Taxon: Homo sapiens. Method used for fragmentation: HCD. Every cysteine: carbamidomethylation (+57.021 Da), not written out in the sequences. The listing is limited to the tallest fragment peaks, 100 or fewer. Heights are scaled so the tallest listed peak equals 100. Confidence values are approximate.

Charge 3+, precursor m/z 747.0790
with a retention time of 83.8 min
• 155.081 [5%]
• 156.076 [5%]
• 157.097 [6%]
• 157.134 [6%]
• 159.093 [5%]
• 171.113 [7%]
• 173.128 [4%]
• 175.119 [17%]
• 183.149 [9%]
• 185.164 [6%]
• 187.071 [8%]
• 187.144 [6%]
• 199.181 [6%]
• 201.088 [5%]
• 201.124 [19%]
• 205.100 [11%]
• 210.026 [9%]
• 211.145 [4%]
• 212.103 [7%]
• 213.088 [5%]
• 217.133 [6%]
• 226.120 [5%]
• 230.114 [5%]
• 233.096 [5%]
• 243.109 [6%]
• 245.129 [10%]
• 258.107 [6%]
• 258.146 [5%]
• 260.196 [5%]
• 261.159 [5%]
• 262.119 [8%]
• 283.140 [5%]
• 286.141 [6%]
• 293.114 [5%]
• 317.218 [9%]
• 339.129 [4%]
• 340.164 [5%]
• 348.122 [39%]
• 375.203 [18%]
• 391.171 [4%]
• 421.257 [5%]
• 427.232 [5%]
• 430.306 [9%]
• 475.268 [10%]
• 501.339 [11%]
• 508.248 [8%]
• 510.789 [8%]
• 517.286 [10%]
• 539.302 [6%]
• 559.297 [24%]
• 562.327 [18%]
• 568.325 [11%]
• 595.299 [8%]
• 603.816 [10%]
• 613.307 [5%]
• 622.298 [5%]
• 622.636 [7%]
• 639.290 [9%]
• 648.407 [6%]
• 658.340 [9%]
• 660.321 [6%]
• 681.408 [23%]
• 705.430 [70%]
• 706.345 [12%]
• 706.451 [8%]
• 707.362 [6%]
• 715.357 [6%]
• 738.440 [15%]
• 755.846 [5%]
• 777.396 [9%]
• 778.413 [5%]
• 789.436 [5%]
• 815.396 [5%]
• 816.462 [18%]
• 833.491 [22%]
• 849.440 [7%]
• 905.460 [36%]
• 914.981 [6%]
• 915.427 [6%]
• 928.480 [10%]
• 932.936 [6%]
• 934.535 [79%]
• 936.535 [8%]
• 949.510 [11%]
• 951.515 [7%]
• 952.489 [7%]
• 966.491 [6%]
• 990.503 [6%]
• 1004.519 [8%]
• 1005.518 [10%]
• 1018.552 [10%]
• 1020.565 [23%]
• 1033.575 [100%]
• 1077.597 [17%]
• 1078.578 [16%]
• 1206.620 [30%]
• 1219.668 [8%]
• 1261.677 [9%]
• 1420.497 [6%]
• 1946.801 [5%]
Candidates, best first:
- LGLHFLGPNAGEVTQGFALGIK	99%
Precursor mass error: -0.4 ppm; Matched intensity: 47%; Backbone bonds with an ion: 17 of 21; Protein: Thioredoxin reductase 2, mitochondrial (TXNRD2, Q9NNW7); Protein's organism: Homo sapiens
Explained peaks: {"155.081": "int GP", "171.113": "b2", "173.128": "int VT-CO", "187.071": "int GE", "201.124": "int VT", "212.103": "int PN", "230.114": "int TQ", "243.109": "int NAG", "258.107": "int AGE", "260.196": "y2", "261.159": "int FL", "283.140": "int PNA", "286.141": "int GEV", "317.218": "y3", "340.164": "int GPNA", "421.257": "b4", "430.306": "y4", "475.268": "b9++", "501.339": "y5", "510.789": "b10++", "539.302": "b11++", "568.325": "b5", "595.299": "b12-NH3++", "603.816": "b12++", "648.407": "y6", "681.408": "b6", "705.430": "y7", "738.440": "b7", "816.462": "y8-NH3", "833.491": "y8", "905.460": "b18++", "934.535": "y9", "949.510": "b9", "1020.565": "b10", "1077.597": "b11", "1206.620": "b12", "1219.668": "y12"}